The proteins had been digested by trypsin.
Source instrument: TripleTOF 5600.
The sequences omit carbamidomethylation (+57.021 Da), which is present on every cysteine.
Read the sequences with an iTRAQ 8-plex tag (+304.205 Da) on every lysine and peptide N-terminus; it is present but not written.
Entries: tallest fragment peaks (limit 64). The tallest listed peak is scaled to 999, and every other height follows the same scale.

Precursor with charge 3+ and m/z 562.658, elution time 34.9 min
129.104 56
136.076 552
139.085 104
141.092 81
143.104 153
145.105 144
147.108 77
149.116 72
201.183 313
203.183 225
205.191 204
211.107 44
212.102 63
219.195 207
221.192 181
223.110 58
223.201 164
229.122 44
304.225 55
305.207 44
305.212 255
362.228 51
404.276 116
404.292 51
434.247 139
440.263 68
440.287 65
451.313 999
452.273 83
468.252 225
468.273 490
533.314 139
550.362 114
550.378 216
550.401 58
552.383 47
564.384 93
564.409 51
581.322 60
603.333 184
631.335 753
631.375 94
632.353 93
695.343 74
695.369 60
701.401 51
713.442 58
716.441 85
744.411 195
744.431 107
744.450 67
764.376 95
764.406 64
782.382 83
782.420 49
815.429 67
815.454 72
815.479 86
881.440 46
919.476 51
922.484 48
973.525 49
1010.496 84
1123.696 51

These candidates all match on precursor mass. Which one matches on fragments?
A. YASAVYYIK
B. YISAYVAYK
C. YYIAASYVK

YYIAASYVK, listed as C. The b and y ions that match come to 3 for A, 2 for B and 8 for C.

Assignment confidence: 99%
Marked peaks:
451.313 y1
631.335 b2
136.076 immonium Y
468.273 b1
305.212 tag ion
550.378 y2
603.333 a2
744.431 b3
815.454 b4
713.442 y3
973.525 b6